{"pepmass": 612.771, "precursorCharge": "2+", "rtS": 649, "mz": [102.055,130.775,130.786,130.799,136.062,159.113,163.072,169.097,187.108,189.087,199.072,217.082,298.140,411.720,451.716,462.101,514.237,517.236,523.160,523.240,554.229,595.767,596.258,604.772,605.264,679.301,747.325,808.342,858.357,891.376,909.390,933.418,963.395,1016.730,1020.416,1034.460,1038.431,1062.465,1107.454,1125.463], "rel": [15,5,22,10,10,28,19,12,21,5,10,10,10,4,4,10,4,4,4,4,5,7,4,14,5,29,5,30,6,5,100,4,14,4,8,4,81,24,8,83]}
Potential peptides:
- VSETESRGSESG - secure, 99%
Elemental formula: C46H77N15O24
Calculated monoisotopic mass: 1223.5266 Da
Explained intensity: 78%
Bond coverage: 7 of 11
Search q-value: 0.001
Protein's organism: Homo sapiens
Residues the ladder does not order: S6-S9, S11-G12
What each peak is:
ion	m/z
y2	163.072
y7	679.301
y8	808.342
y9	909.390
y10	1038.431
y11	1125.463
b2	187.108
b9	933.418
b10	1062.465
y9-H2O	891.376
y10-H2O	1020.416
y11-H2O	1107.454
y11-H2O++	554.229
b2-H2O	169.097
b3-H2O	298.140
a2	159.113
internal SE-CO	189.087
internal SE-H2O	199.072
internal SE	217.082
immonium E	102.055

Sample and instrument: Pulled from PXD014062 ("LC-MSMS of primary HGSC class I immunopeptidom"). The sample was sourced from Homo sapiens. Conditions of this sample: material: ovarian tumor tissue; clinical group: high-grade serous ovarian carcinoma; extract: MHC class I immunoprecipitated peptides (W6/32). Digestion: none; peptides measured without protease treatment. Recorded on Q Exactive HF.